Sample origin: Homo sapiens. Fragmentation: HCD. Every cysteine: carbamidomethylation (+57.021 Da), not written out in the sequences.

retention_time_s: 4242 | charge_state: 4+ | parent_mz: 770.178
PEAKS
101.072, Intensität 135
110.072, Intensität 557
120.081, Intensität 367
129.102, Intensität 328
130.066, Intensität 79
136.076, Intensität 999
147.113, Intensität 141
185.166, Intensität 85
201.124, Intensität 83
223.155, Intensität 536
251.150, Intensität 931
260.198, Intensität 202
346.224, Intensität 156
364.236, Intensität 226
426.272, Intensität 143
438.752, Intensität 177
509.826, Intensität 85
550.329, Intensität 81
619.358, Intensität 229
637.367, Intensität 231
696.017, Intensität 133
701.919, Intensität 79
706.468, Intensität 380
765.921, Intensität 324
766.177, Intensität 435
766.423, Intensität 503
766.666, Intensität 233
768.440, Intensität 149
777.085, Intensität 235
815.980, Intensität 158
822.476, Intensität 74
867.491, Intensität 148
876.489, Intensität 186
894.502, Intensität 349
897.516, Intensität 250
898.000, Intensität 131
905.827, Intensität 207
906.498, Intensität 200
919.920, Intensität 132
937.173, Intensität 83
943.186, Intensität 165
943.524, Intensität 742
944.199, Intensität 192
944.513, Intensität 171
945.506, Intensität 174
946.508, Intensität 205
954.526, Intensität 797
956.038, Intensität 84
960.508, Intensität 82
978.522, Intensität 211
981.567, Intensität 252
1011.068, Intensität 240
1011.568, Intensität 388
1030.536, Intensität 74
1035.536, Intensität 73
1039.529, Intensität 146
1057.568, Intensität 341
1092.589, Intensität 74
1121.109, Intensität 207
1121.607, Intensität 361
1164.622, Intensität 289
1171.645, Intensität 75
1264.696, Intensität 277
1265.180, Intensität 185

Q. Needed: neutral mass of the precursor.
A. Applying (m/z − 1.00728) × 4 yields 3076.683 Da.

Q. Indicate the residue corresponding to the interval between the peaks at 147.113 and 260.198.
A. gap=113.085; residue=leucine or isoleucine (L/I); residue mass=113.084

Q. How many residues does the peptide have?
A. It has 27 residues.

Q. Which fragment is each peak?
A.
mz,ion
147.113,y(1) +K
260.198,y(2) +I
706.468,y(6)
509.826,y(9)++ +PSK
701.919,y(12)++ +RNN
815.980,y(14)++ +LD
897.516,y(15)++ +Y
954.526,y(16)++ +N
1011.068,y(17)++ +I
1092.589,y(18)++ +Y
1121.109,y(19)++ +G
1164.622,y(20)++ +S
1264.696,y(22)++ +SL
876.489,y(23)+++ +V
943.186,y(25)+++ +LS
251.150,b(2) +HL
364.236,b(3) +L
550.329,b(5) +SV
637.367,b(6) +S
894.502,b(9) +LSG
1057.568,b(10) +Y
1030.536,b(18)++
129.102,y(1)-H2O
945.506,y(16)-H2O++
346.224,b(3)-H2O
619.358,b(6)-H2O
438.752,b(9)-H2O++
223.155,a(2)
765.921,precursor-NH3++++
201.124,internal LS
426.272,internal SKPL
110.072,immonium H
136.076,immonium Y
766.177,precursor-NH3++++ isotope
766.423,precursor-NH3++++ 2nd isotope
1011.568,y(17)++ isotope
1121.607,y(19)++ isotope

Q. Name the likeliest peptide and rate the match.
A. {"HLLSVSLSGYINYLDRNNPSKPLHVIK": 0.99}